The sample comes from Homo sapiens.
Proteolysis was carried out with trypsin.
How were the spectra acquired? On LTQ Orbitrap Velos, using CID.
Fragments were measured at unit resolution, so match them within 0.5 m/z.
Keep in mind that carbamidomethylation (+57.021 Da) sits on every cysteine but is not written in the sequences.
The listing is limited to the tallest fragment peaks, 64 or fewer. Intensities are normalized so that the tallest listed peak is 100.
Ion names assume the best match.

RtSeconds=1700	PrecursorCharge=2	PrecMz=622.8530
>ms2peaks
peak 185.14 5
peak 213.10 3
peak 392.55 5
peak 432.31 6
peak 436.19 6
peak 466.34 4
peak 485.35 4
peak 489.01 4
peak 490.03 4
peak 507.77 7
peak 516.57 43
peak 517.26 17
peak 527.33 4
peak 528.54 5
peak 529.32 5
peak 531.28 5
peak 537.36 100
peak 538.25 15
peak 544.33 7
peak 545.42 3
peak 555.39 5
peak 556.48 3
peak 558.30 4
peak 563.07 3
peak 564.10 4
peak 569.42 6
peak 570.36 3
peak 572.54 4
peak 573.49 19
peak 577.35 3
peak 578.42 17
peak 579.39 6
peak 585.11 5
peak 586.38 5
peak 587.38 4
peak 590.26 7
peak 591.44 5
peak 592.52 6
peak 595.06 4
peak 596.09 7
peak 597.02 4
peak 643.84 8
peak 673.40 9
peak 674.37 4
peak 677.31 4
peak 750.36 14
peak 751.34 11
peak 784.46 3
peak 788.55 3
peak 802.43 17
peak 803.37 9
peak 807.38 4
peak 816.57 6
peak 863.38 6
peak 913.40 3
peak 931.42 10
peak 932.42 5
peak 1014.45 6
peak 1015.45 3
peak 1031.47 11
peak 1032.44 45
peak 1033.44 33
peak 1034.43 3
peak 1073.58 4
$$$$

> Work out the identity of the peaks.
544.33 = y4, 673.40 = y5 +E, 802.43 = y6 +E, 931.42 = y7 +E, 1032.44 = y8 +T, 516.57 = y8(2+), 573.49 = y9(2+) +I, 213.10 = b2 +VI, 527.33 = y4-NH3, 784.46 = y6-H2O, 913.40 = y7-H2O, 1014.45 = y8-H2O, 185.14 = a2, 674.37 = y5 M+1, 803.37 = y6 M+1, 932.42 = y7 M+1, 1033.44 = y8 M+1

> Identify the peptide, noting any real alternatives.
VITEEEK[+4.0251]NFK[+4.0251] (near certain, 99%)

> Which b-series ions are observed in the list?
b2.

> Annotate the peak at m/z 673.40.
m/z 673.40, ion y5, the last 5 residues (EKNFK), charge 1+.